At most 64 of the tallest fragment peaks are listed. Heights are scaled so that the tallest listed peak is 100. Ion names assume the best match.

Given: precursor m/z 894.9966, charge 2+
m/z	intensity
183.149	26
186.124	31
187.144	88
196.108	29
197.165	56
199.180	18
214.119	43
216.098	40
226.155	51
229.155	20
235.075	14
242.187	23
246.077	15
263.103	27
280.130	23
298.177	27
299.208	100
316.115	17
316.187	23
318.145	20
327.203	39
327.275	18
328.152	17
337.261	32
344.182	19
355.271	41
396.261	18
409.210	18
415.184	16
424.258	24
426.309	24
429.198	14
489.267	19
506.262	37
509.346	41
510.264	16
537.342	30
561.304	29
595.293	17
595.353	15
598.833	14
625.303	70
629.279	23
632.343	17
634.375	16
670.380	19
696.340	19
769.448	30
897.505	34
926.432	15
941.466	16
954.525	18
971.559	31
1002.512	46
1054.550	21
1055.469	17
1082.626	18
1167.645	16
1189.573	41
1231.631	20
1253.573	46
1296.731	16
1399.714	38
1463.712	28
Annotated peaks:
355.271,b3
897.505,b8
337.261,b3-H2O
537.342,b5-H2O
769.448,b7
263.103,y2-NH3
426.309,b4
242.187,b2
280.130,y2
670.380,b6
954.525,b9
1082.626,b10
327.275,a3
598.833,b11++
ID: KLIAEDVQGKNVLTNF, high, 99%
Precursor error: +0.3 ppm
Share of listed intensity explained: 20%
Bonds covered: 10 of 15
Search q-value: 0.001
Protein match: Small ribosomal subunit protein eS1 (rps-3A, P48154)
Protein's organism: Caenorhabditis elegans
Precursor neutral mass: 1787.979 Da

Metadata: The sample under study is from Caenorhabditis elegans. Conditions of this sample: strain: syp-4::ha(ie29); gfp::cosa-1(meIs8); genotype: HA-tagged SYP-4, GFP-tagged COSA-1; material: meiotic nuclei from germline; time: young adult (48 hours after L1); medium: peptone-enriched nematode growth medium with E. coli OP50; treatment: bait: anti-HA antibody (SYP-4::HA); extract: anti-HA immunoprecipitation, in-gel digestion. The digestion used chymotrypsin.